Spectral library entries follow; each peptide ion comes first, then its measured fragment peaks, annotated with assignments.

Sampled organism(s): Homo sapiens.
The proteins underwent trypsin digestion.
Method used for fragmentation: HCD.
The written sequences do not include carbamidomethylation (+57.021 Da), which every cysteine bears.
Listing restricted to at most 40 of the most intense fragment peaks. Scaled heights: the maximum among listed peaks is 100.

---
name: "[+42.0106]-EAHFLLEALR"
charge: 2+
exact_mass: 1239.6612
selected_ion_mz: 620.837
mz: [861.518,714.450,380.154,110.071,499.792,175.118,601.365,527.224,352.160,359.239,284.008,535.310,863.509,120.081,781.427,488.281,136.075,612.333,201.123,682.365,209.102,341.683,753.390,464.956,615.284,388.117,172.059,545.300,313.026,666.309,803.906,181.108,588.249,285.133,310.144,129.102,230.111,199.180,294.953,266.368]
intensity: [100,59,45,38,29,25,20,18,18,16,16,15,15,15,9,9,8,8,7,7,7,7,7,6,6,6,6,5,5,5,5,5,5,4,4,4,4,4,4,4]
assignment: ["y7","y6","b3","Imm-H","y8 2+","y1","y5","b4","a3","y3",null,"y9 2+",null,"Imm-F",null,"y4",null,null,null,null,"int. AH",null,"b6",null,null,null,"b1",null,null,null,null,"int. AH-CO",null,"int. HF",null,null,null,null,null,null]
Probability correct: 0.99